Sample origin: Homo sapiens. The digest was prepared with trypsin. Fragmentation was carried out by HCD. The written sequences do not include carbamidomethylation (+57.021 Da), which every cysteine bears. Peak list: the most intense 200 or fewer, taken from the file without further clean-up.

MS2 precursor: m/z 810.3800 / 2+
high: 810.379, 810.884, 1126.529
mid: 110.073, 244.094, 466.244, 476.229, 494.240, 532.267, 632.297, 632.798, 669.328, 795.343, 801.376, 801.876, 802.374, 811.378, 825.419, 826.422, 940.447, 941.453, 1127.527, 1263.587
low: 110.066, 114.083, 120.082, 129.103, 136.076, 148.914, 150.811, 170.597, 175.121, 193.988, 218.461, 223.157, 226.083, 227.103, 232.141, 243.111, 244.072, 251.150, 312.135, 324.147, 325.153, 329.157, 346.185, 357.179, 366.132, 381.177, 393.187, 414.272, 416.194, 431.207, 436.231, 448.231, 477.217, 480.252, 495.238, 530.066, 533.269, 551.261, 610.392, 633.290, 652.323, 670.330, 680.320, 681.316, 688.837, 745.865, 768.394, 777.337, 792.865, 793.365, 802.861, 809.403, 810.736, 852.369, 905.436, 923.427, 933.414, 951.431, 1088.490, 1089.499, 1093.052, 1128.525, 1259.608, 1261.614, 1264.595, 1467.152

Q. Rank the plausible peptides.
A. ENLHWDGVHWNGR
How sure: 99%
Also possible: none

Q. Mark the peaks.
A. 810.38 precursor 2+, 1126.53 y9, 810.88 precursor 2+ M+1, 801.38 precursor-H2O 2+, 632.30 y10 2+, 825.42 y7, 801.88 precursor-H2O 2+ M+1, 940.45 y8, 1127.53 y9 M+1, 669.33 y5, 494.24 b4, 532.27 y4, 802.37 precursor-H2O 2+ M+2, 632.80 y10 2+ M+1, 110.07 imm. H, 466.24 a4, 476.23 b8 2+, 1263.59 y10, 244.09 b2, 826.42 y7 M+1, 941.45 y8 M+1, 795.34 b6, 680.32 b5, 346.19 y3, 777.34 b6-H2O, 923.43 y8-NH3, 652.32 a5, 670.33 y5 M+1, 1088.49 b9, 1264.60 y10 M+1, 745.87 y12 2+, 688.84 y11 2+, 226.08 b2-H2O, 951.43 b8, 1128.53 y9 M+2, 768.39 y6, 1089.50 b9 M+1, 852.37 b7, 251.15 LH internal, 232.14 y2, 477.22 b4-NH3, 324.15 HW internal, 533.27 y4 M+1, 175.12 y1, 223.16 LH-CO internal, 357.18 b3, 329.16 y3-NH3

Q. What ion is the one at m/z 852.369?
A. Peak at m/z 852.369, assigned b7: the first 7 residues (ENLHWDG), charge 1+.

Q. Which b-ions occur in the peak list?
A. b2, b3, b4, b5, b6, b7, b8 and b9.

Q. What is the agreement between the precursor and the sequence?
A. The calculated m/z equals 810.3767; accordingly, the error equals +4.0 ppm.

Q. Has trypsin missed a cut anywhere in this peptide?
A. None present.